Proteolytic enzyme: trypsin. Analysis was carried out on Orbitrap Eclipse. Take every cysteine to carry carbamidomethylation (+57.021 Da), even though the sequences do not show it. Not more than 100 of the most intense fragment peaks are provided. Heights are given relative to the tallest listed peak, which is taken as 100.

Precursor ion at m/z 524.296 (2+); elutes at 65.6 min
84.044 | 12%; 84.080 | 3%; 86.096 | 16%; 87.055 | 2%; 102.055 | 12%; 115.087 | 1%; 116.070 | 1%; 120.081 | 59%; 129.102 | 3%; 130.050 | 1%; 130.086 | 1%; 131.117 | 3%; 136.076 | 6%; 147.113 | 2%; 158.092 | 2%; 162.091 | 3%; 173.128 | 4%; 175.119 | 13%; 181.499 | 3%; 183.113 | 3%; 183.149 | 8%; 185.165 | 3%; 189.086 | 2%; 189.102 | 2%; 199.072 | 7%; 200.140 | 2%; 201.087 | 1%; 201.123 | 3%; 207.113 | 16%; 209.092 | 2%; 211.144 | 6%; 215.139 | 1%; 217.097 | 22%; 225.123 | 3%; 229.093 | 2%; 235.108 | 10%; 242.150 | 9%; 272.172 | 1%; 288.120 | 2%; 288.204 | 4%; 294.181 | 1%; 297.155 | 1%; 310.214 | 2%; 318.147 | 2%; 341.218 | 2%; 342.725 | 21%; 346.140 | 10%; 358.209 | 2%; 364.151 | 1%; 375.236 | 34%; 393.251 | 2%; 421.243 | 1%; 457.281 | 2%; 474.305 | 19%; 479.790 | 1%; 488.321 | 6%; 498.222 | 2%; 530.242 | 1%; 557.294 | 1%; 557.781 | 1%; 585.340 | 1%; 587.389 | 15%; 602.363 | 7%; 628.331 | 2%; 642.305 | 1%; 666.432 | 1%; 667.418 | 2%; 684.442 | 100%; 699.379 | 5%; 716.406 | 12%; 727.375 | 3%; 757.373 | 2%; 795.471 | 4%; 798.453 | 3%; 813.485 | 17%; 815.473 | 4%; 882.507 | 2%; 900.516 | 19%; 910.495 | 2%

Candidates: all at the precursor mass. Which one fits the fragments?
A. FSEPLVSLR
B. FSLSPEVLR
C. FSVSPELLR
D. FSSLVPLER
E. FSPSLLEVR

FSEPLVSLR, option A. Totals of matched b and y ions: 11 for A, 5 for B, 5 for C, 4 for D and 4 for E.

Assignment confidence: 0.99
Peak annotations: 684.44 = y6 | 120.08 = imm. F | 375.24 = y3 | 217.10 = b2-H2O | 342.73 = y6²⁺ | 474.31 = y4 | 900.52 = y8 | 813.49 = y7 | 86.10 = imm. L/I | 207.11 = a2 | 587.39 = y5 | 175.12 = y1 | 84.04 = imm. E-H2O | 102.06 = imm. E | 235.11 = b2 | 346.14 = b3-H2O | 183.15 = int PL-CO | 211.14 = int PL | 288.20 = y2 | 795.47 = y7-H2O | 173.13 = int SL-CO | 201.12 = int SL | 183.11 = int SL-H2O | 667.42 = y6-NH3 | 358.21 = y3-NH3 | 310.21 = int PLV | 882.51 = y8-H2O | 158.09 = y1-NH3 | 457.28 = y4-NH3 | 666.43 = y6-H2O | 364.15 = b3
Looks chimeric with: LQVSEAEVNNISIR/3 at m/z 524.62, with 242.15 = b2 | 341.22 = b3 | 488.32 = y4 | 557.29 = b5 | 602.36 = y5 | 628.33 = b6 | 716.41 = y6 | 757.37 = b7 | 815.47 = y7